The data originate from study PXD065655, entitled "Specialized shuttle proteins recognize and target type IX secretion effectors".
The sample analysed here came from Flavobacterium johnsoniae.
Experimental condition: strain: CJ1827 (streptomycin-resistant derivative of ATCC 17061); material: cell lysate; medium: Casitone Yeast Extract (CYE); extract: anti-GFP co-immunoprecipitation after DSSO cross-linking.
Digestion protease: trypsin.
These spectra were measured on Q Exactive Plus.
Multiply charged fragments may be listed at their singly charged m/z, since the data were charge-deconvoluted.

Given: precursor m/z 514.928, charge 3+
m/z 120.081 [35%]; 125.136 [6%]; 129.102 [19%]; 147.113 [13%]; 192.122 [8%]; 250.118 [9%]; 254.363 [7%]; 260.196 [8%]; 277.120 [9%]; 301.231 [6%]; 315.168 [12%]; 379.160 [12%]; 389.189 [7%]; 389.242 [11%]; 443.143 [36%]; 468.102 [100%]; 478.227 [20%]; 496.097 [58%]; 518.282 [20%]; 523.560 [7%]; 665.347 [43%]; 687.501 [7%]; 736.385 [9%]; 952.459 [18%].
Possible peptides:
1. VTNYLSEAFEELK (prob. 0.99)
Calculated mass: 1541.7613 Da
Intensity explained: 46%
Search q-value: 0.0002
Protein's organism: Flavobacterium johnsoniae
Ion assignments:
m/z 147.113: y1
m/z 260.196: y2
m/z 389.242: y3
m/z 518.282: y4
m/z 665.347: y5
m/z 736.385: y6
m/z 952.459: y8
m/z 315.168: b3
m/z 478.227: b4
m/z 129.102: y1-H2O
m/z 379.160: internal TNY
m/z 120.081: immonium F